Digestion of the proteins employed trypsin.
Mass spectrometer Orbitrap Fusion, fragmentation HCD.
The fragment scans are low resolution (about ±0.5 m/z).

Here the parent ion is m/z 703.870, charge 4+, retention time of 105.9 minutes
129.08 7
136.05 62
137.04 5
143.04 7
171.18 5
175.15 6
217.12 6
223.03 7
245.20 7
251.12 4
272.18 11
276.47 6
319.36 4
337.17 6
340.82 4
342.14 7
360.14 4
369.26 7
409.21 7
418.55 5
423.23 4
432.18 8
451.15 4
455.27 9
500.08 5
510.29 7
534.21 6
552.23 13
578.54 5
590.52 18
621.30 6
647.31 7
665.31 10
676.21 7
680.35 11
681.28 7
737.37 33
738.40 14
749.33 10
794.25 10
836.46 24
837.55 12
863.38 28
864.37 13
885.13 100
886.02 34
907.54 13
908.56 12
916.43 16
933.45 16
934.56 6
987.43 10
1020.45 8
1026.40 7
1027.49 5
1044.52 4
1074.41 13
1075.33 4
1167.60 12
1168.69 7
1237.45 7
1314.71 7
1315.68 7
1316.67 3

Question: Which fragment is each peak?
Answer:
ion	m/z
y1	175.15
y2	272.18
y3	409.21
y4	510.29
y6	680.35
y6++	340.82
y7	737.37
y7++	369.26
y8	836.46
y9	907.54
y10	1020.45
y11	1167.60
y12	1314.71
y16++	885.13
y16+++	590.52
y19++	1074.41
b3	337.17
b4	451.15
b5	552.23
b6	665.31
b7	794.25
b9	1044.52
b5-H2O	534.21
b6-H2O	647.31
b8-H2O	863.38
b9-H2O	1026.40
a4	423.23
immonium Y	136.05
y7 13C	738.40
y8 13C	837.55
y11 13C	1168.69
y12 13C	1315.68

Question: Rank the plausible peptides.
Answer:
  AHQNTLESYPPFLFFLAVGGLTHPR (secure)

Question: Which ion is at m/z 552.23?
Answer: The peak at m/z 552.23 is assigned to b5, which represents the first 5 residues (AHQNT), charge 1+.